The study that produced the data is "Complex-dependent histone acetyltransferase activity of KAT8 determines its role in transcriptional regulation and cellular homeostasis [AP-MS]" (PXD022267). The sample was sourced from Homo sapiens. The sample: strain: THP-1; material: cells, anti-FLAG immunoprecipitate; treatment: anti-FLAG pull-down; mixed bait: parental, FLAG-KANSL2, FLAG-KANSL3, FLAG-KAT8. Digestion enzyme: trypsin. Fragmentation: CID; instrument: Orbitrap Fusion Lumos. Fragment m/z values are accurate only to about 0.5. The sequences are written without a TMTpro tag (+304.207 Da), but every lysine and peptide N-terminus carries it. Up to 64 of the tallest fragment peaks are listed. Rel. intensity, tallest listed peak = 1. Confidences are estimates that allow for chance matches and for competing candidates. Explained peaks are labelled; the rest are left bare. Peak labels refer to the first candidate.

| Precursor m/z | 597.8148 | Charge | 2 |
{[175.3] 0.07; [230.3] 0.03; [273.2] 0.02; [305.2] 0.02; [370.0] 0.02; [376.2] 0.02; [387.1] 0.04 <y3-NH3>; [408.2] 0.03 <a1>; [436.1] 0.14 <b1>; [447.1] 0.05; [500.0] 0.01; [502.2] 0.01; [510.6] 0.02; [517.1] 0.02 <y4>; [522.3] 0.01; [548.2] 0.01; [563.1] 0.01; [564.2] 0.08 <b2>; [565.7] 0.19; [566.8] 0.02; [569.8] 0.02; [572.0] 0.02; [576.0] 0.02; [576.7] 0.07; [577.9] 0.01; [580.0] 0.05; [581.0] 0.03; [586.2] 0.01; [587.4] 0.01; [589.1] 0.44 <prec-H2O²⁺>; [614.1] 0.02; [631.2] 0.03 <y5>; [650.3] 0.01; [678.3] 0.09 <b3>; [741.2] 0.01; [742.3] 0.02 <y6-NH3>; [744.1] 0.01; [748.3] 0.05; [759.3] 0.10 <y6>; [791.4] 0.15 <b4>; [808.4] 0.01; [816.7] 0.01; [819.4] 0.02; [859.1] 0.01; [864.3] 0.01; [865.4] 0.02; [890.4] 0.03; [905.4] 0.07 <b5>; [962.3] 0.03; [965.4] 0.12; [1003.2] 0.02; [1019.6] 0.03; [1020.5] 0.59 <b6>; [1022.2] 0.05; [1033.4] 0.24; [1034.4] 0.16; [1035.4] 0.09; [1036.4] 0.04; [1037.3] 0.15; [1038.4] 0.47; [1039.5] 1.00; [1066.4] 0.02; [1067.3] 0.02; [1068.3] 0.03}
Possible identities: {"MQNLNDR": "near certain"}
Calculated monoisotopic mass: 1193.6147 Da; Precursor error: +0.3 ppm; Bonds covered: 6 of 6; Precursor neutral mass: 1193.615 Da